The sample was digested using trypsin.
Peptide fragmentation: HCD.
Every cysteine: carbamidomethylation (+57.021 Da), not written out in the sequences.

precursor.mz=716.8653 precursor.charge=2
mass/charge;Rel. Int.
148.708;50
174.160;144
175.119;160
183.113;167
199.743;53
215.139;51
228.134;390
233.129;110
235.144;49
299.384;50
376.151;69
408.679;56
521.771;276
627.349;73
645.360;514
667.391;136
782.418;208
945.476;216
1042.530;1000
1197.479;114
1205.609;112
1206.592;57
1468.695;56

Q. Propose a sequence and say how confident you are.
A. GAVYPYDELLHR
Match confidence: 99%

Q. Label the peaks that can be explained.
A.
- 1042.530: y8
- 228.134: b3
- 521.771: y8(2+)
- 945.476: y7
- 782.418: y6
- 175.119: y1
- 667.391: y5
- 1205.609: y9
- 376.151: internal PYD